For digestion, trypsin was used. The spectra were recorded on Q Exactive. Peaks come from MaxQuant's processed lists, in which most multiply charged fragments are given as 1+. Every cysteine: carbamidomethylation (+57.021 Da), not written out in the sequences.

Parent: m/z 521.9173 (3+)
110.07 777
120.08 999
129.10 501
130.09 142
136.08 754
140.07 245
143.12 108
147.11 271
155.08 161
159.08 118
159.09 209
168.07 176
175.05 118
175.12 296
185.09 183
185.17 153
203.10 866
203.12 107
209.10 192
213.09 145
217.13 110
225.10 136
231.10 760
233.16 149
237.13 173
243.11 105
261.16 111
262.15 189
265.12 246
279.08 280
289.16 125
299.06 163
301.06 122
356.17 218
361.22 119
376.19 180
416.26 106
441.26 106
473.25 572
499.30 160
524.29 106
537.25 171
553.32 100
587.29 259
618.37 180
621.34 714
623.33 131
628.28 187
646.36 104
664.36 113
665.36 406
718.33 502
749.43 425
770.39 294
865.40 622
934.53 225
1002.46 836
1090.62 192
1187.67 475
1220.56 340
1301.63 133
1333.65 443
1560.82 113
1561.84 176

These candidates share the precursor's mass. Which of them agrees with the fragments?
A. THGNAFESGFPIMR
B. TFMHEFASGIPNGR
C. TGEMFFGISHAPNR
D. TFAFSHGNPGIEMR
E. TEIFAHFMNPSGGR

Candidate E.

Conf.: 0.99
Interpreted peaks: y1 at 175.12; y3 at 289.16; y4 at 376.19; y5 at 473.25; y5++ at 237.13; y6 at 587.29; y7 at 718.33; y8 at 865.40; y9 at 1002.46; y10++ at 537.25; y11 at 1220.56; y12 at 1333.65; b2 at 231.10; b2-H2O at 213.09; a2 at 203.10; internal PS at 185.09; internal AH at 209.10; internal IF-CO at 233.16; internal IF at 261.16; internal FAH at 356.17; Imm-H at 110.07; Imm-F at 120.08